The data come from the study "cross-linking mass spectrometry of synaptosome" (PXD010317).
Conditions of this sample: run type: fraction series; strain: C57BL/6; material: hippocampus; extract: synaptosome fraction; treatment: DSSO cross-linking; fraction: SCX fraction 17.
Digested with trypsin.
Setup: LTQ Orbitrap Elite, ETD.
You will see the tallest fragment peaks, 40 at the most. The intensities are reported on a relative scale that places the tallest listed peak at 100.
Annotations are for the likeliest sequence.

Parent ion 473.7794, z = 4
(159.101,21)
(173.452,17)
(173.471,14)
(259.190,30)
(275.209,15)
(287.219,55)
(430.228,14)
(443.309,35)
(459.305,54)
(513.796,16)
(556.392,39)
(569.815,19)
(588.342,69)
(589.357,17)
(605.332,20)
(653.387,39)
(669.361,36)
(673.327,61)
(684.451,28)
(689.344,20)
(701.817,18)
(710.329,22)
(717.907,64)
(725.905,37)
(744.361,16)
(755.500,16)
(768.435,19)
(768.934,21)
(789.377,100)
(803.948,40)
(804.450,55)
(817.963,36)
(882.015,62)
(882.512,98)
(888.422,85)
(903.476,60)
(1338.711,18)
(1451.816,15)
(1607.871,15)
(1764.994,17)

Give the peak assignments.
[(275.209, "y2+"), (259.190, "z2+"), (459.305, "z4+"), (588.342, "z5+"), (569.815, "z10++"), (605.332, "z11++"), (669.361, "z12++"), (725.905, "z13++"), (803.948, "z15++"), (287.219, "c2+"), (443.309, "c4+"), (556.392, "c5+"), (684.451, "c6+"), (653.387, "c12++"), (717.907, "c13++"), (768.435, "c14++"), (817.963, "c15++"), (882.015, "c16++"), (589.357, "z5+H+"), (1451.816, "z13+H+"), (768.934, "c14++ iso1"), (804.450, "z15++ iso1"), (882.512, "c16++ iso1")]

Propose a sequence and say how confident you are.
1) IRVGLQAQPVPEETVKK | 0.99

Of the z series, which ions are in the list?
z2, z4, z5, z10, z11, z12, z13 and z15.

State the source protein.
Ankyrin-3 (Ank3, G5E8K5), residues 1176 to 1192.